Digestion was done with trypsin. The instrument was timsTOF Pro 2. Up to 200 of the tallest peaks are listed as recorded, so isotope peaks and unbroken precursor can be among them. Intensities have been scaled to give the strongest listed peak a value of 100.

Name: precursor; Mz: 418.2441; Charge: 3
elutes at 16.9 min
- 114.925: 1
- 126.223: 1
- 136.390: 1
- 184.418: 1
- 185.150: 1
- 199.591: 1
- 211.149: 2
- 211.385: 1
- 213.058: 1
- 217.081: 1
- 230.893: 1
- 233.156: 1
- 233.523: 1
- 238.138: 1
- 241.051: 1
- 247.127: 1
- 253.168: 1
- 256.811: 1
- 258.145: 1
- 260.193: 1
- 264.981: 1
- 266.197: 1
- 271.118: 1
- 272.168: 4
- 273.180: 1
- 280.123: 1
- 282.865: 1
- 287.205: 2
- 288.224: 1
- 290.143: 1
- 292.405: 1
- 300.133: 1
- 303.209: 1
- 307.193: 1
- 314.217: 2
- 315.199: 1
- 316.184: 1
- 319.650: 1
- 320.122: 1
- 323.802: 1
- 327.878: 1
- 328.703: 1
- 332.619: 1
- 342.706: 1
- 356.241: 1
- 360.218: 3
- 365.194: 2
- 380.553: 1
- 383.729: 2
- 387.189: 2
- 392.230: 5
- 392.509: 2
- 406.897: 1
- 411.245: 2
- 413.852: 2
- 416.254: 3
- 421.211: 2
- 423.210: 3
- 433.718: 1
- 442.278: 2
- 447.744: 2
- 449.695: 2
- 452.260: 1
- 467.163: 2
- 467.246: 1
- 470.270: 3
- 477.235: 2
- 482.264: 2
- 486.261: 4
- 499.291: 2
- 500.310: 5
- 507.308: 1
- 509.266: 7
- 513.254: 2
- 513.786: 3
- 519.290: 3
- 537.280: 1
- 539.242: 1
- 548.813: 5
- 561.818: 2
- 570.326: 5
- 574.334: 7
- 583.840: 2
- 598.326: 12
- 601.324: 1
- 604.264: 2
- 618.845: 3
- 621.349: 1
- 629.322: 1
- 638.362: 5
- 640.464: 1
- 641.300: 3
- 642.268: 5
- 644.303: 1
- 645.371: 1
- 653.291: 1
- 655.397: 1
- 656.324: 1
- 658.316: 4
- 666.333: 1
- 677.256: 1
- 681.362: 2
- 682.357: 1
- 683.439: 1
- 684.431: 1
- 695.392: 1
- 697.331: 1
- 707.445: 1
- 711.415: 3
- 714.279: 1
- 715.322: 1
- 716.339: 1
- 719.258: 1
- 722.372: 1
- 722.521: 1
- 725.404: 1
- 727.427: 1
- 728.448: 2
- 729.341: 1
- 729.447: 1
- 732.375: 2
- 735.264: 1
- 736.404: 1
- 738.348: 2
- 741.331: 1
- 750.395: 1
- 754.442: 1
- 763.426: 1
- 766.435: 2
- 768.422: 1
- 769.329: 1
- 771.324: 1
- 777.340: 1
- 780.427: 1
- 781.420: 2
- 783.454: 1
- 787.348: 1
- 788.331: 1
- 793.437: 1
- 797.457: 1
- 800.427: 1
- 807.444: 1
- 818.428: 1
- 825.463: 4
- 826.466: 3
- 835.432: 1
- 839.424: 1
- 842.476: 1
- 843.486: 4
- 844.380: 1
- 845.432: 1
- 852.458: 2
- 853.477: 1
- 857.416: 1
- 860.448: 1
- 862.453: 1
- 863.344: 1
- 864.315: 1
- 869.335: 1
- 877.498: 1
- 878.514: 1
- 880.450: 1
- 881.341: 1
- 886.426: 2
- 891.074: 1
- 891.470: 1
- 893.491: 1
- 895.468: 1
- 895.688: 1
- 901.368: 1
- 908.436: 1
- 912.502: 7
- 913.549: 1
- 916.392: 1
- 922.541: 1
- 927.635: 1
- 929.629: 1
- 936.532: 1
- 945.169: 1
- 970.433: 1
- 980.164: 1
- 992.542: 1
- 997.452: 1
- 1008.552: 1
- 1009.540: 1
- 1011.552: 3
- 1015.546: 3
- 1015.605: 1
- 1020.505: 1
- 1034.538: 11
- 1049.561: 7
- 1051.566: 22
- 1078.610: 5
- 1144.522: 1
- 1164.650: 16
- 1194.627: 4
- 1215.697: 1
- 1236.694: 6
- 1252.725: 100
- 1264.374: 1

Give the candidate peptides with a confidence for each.
ALREQLNRPR
Reliability: 0.99
Not ruled out: none

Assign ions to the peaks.
y(2) at 272.17 | y(6)^2 at 392.23 | y(3)-17 at 411.25 | a(4) at 442.28 | y(7)-18^2 at 447.74 | b(4)-18 at 452.26 | b(4) at 470.27 | b(5) at 598.33 | y(5)-17 at 638.36 | y(5) at 655.40 | b(6) at 711.42 | y(6)-17 at 766.44 | y(6) at 783.45 | a(7) at 797.46 | b(7)-18 at 807.44 | b(7) at 825.46 | b(7) M+1 at 826.47 | y(7)-17 at 895.47 | y(7) at 912.50 | y(8)-17 at 1051.57 | b(9) at 1078.61 | y(9)-17 at 1164.65 | prec at 1252.73

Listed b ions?
b4, b5, b6, b7 and b9.

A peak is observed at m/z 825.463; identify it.
The m/z 825.463 peak is b(7), meaning the first 7 residues (ALREQLN), charge 1+.

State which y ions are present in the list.
y2, y5, y6 and y7.

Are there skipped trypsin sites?
Uncut after R3; total 1.